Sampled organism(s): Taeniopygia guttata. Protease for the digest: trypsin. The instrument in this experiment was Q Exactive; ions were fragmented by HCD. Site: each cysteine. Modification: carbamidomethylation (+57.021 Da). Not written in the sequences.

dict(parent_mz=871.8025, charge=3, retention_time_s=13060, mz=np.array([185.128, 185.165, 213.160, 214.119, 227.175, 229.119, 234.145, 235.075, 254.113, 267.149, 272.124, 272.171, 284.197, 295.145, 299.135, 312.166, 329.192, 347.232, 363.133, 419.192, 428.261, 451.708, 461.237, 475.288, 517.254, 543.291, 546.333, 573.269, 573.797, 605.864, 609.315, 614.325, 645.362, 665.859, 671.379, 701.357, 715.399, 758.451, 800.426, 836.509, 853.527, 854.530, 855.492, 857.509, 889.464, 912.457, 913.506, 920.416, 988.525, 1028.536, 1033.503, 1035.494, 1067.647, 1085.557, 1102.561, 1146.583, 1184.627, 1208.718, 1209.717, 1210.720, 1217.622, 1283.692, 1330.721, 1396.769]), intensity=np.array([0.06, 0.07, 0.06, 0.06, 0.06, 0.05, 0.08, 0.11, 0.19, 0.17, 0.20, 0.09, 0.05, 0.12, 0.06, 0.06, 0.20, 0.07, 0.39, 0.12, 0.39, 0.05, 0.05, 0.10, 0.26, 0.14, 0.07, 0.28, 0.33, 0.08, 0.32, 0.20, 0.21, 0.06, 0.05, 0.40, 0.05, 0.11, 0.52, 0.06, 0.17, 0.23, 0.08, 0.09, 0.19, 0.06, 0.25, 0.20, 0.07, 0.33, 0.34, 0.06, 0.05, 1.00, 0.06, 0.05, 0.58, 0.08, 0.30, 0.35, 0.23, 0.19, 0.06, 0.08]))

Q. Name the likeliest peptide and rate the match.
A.
1) M[Oxidation]SQPIPSYLIALVVGDIVSADVGPR, confident

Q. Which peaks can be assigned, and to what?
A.
internal IA	185.13
internal LV-CO	185.17
internal LV	213.16
internal LI	227.18
internal DI	229.12
b2	235.08
internal VGD	272.12
y2	272.17
internal ALV	284.20
b3-CH4SO	299.14
y3-NH3	312.17
y3	329.19
b3	363.13
y4	428.26
internal IPSY	461.24
y5	543.29
b5	573.27
y6	614.33
internal PSYLIA	645.36
internal PIPSYL	671.38
y7	701.36
y8	800.43
y9	913.51
b8	920.42
y10	1028.54
b9	1033.50
y11	1085.56
b10	1146.58
y12	1184.63
b11	1217.62
y13	1283.69
y14	1396.77

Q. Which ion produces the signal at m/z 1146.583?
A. m/z 1146.583 = b10; the first 10 residues (MSQPIPSYLI), charge 1+.

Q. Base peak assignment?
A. The peak at m/z 1085.557 comes from y11, that is, the last 11 residues (GDIVSADVGPR), charge 1+.